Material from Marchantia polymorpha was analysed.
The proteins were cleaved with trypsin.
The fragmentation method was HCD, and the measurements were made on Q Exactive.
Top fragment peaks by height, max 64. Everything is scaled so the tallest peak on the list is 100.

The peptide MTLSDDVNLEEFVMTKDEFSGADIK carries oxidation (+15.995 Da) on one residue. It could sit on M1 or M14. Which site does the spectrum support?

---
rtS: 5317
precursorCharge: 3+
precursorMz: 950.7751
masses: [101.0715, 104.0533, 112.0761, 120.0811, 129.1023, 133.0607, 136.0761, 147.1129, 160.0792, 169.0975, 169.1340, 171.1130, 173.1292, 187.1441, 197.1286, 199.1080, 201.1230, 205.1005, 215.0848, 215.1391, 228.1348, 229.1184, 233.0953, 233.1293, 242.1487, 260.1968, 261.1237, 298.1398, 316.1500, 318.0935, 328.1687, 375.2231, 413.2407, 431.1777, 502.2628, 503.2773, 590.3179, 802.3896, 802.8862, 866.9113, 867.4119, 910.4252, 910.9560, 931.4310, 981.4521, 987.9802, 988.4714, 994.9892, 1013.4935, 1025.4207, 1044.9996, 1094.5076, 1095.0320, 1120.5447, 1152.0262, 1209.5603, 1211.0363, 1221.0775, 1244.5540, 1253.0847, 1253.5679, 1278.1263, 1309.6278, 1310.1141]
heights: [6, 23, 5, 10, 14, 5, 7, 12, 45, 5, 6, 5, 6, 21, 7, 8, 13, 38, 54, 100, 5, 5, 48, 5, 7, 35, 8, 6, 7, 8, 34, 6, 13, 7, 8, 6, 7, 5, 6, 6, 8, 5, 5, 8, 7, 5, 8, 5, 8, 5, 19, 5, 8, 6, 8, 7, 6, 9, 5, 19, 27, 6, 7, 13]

The location is M14: MTLSDDVNLEEFVM(ox)TKDEFSGADIK. The site that agrees with b2 at 233.0953, y18 2+ at 1044.9996 and y22 2+ at 1253.0847 is M14 and not M1.

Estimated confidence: high, 99%
Ion assignments: {"215.14": "internal TL", "215.08": "b2-H2O", "233.10": "b2", "205.10": "a2", "260.20": "y2", "328.17": "b3-H2O", "104.05": "imm(M)", "187.14": "internal TL-CO", "1045.00": "y18 2+", "1253.08": "y22 2+", "129.10": "y1-H2O", "201.12": "internal LS", "147.11": "y1", "120.08": "imm(F)", "1221.08": "y22-CH4SO 2+", "931.43": "y16 2+", "1152.03": "y20 2+", "867.41": "y15 2+ isotope", "318.09": "internal SDD", "431.18": "internal LSDD", "197.13": "internal TL-H2O", "1309.63": "y23 2+", "981.45": "y9", "1209.56": "y21 2+", "590.32": "y6", "316.15": "internal LSD", "503.28": "y5", "802.89": "y14 2+ isotope", "375.22": "y3", "173.13": "internal LS-CO", "866.91": "y15 2+", "298.14": "internal LSD-H2O", "987.98": "y17 2+", "1094.51": "y19 2+", "229.12": "internal DI", "228.13": "internal NL", "802.39": "y14 2+", "1244.55": "y22-NH3 2+"}